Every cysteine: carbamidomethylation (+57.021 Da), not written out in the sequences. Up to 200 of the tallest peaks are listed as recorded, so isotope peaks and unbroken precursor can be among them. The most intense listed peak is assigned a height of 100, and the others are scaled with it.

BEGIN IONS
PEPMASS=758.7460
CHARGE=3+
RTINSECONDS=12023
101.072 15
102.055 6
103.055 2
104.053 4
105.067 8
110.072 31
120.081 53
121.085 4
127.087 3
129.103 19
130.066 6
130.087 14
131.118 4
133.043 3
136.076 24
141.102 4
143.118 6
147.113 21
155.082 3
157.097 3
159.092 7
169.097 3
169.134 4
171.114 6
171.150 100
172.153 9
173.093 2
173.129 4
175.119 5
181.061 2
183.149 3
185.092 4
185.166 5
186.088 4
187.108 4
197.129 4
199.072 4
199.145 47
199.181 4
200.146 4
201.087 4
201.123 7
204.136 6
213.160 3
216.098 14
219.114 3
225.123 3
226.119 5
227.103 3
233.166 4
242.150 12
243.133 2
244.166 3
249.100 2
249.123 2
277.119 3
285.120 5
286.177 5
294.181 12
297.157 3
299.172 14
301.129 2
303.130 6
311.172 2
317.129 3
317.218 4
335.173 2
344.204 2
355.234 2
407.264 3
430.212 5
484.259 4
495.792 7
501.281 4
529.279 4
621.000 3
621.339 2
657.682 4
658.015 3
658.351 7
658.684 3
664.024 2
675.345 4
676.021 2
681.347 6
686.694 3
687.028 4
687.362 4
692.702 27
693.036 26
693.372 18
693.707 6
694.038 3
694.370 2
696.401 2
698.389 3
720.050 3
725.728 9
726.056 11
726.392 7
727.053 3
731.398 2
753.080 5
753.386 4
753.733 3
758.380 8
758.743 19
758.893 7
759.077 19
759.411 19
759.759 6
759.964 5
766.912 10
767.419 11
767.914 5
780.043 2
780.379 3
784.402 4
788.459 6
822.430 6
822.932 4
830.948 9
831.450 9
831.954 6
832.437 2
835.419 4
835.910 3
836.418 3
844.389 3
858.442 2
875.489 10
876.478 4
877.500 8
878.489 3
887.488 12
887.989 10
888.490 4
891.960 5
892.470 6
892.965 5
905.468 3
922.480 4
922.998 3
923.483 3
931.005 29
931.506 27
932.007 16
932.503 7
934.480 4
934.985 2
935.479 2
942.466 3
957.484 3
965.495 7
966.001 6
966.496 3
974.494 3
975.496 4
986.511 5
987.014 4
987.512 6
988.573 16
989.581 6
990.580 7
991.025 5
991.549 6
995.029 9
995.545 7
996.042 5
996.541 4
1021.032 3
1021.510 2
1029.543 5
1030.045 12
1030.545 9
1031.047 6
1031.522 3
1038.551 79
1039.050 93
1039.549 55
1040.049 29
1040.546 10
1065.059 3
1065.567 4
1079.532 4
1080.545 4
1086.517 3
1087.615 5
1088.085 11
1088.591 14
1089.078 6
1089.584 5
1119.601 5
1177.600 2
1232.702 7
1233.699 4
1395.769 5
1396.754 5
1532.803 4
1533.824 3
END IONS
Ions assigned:
y1+ 147.113
y2+ 294.181
y3+ 407.264
y3++ 204.136
y7+ 877.500
y8+ 990.580
y8++ 495.792
y9+ 1119.601
y10+ 1232.702
y11+ 1395.769
y11++ 698.389
y12+ 1532.803
y12++ 766.912
y13++ 830.948
y14++ 887.488
y15++ 931.005
y16++ 995.029
y17++ 1038.551
y17+++ 692.702
y18++ 1088.085
y18+++ 725.728
b2+ 199.145
b3+ 286.177
b16++ 934.480
b17++ 991.025
y1-H2O+ 129.103
y1-NH3+ 130.087
y13-NH3++ 822.430
y14-H2O++ 878.489
y15-NH3++ 922.480
y16-NH3++ 986.511
y17-H2O++ 1029.543
y17-NH3++ 1030.045
a2+ 171.150
prec-NH3+++ 753.080
prec+++ 758.743
internal LG-CO 143.118
internal VS-H2O 169.097
internal LG 171.114
internal SL-CO 173.129
internal VS 187.108
internal SL 201.123
internal SQ 216.098
internal LE-H2O 225.123
internal LQ 242.150
internal LE 243.133
internal SQS-H2O 285.120
internal HY 301.129
internal SQS 303.130
Q immonium 101.072
E immonium 102.055
H immonium 110.072
F immonium 120.081
Y immonium 136.076
F immonium iso1 121.085
a2+ iso1 172.153
b2+ iso1 200.146
y17+++ iso1 693.036
y17+++ iso2 693.372
y17+++ iso3 693.707
prec+++ iso1 759.077
prec+++ iso2 759.411
y12++ iso1 767.419
y12++ iso2 767.914
y13-NH3++ iso1 822.932
y13++ iso1 831.450
y13++ iso2 831.954
y14++ iso1 887.989
y14++ iso2 888.490
y15++ iso1 931.506
y15++ iso2 932.007
y15++ iso3 932.503
b16++ iso1 934.985
b16++ iso2 935.479
y16-NH3++ iso1 987.014
y16-NH3++ iso2 987.512
y17-NH3++ iso1 1030.545
y17-NH3++ iso2 1031.047
y17++ iso1 1039.050
y17++ iso2 1039.549
y17++ iso3 1040.049
y18++ iso1 1088.591
y10+ iso1 1233.699
Sequence: VVSQSLQHYLELGRQELFK (confident, 99%)
Chemical formula: C103H164N28O30 | Theoretical neutral mass: 2273.2168 Da | Precursor mass error: -0.3 ppm | Matched intensity: 71% | Backbone bonds with an ion: 15 of 18 | Measured neutral mass: 2273.216 Da | Stretches of unproven order: G13-E16

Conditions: Sampled organism(s): Homo sapiens. Sample conditions: material: cells; extract: HLA class I bound peptides (immunoprecipitation); fraction: SCX fraction 3. Fragmentation by HCD.